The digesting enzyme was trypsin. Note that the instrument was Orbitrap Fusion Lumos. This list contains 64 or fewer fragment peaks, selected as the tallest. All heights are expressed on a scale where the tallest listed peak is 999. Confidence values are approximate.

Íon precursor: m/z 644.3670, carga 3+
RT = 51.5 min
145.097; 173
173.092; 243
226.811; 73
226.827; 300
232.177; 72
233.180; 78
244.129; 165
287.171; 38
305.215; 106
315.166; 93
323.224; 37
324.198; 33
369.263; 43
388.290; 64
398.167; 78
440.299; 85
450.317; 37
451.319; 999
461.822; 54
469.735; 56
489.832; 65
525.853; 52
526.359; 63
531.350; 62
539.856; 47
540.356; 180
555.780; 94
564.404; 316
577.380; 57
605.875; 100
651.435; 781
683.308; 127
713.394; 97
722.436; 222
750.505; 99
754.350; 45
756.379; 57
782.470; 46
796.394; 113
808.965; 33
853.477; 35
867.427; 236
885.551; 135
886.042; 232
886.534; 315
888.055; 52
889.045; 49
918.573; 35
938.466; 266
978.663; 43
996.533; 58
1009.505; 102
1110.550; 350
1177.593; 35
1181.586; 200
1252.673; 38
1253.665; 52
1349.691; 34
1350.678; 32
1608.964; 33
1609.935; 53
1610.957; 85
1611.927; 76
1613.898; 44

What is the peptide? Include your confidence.
TAAAIREPGGADAVSLK[TMTpro]
Confidence in the match: confident, 99%

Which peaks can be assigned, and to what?
451.319,y1
564.404,y2
651.435,y3
750.505,y4
808.965,y13 2+
173.092,b2
244.129,b3
315.166,b4
713.394,b7
1110.550,b12
555.780,b12 2+
1181.586,b13
1349.691,b15-H2O
145.097,a2
287.171,a4
398.167,internal PGGAD
305.215,intact tag

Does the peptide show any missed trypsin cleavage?
1 missed, following R6.

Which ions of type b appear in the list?
b2, b3, b4, b7, b12 and b13.